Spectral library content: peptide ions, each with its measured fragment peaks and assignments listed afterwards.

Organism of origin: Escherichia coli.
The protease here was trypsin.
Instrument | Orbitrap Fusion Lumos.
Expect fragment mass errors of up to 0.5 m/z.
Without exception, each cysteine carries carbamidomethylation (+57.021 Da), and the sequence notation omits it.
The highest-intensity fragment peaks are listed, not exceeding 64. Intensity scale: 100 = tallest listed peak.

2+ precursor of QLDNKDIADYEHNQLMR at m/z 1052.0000
175.1   74 y1; 184.1   17; 196.2   57; 197.1   67; 199.1   25
209.1   28; 214.1   45 a2; 225.1   47 b2-NH3; 226.1   87; 229.2   20
243.1   22; 244.2   24; 252.1   20; 296.2   22; 306.2   42 y2
323.1   67; 339.1   60 b3-H2O; 340.2   32; 341.1   35; 356.2   19
358.1   26; 380.1   19; 391.1   31; 409.1   17; 415.4   17
419.1   17 y3; 447.3   30; 473.3   36; 530.1   17 y4-NH3; 545.1   21
547.3   39 y4; 564.2   19; 616.2   16; 627.3   19; 644.2   19 y5-NH3
661.4   36 y5; 662.3   17 y5 iso1; 679.1   19; 680.1   27; 697.3   60 b6-NH3
698.3   20 b6-NH3 iso1; 720.3   17; 730.1   30; 738.4   24; 781.3   21 y6-NH3
798.3   77 y6; 799.4   37 y6 iso1; 812.0   16; 909.4   16 y7-H2O; 927.3   33 y7
1090.5   96 y8; 1091.4   100; 1092.6   20; 1205.5   33 y9; 1206.5   34
1276.5   70 y10; 1277.5   76; 1278.4   16; 1389.6   49 y11; 1390.6   42 y11 iso1
1391.6   27; 1504.7   29 y12; 1505.6   58; 1633.6   17
Posterior probability: 99%

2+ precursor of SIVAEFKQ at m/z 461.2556
101.0   3; 102.1   3; 110.1   9; 112.1   3; 120.1   23 F immonium
128.1   5; 129.1   61 y1-H2O; 130.1   12; 136.1   8; 143.1   17
147.1   11 y1; 149.0   3; 157.2   7; 171.1   15; 173.1   100 a2
173.5   3; 174.1   8; 175.1   8; 180.1   3; 185.2   9
187.1   4; 199.2   7; 201.1   27 b2; 202.2   4; 207.2   4
209.1   4; 213.2   3; 215.1   4; 217.1   3; 225.1   3
226.1   4; 227.1   7; 231.1   5; 233.2   3; 235.1   3
240.2   3; 244.1   4; 246.2   3; 249.1   7; 258.2   4
261.1   3; 262.2   3; 272.1   3 a3; 274.2   3; 275.1   18 y2
276.1   24 y4 2+; 277.1   7; 300.2   13 b3; 301.1   3; 314.3   2
321.1   3; 346.2   4; 348.3   3; 361.0   3; 387.2   3
419.1   3; 422.3   8 y3; 444.1   4; 516.2   3; 551.2   3 y4
622.3   8 y5; 635.0   2; 644.2   3; 721.3   3 y6
Posterior probability: 98%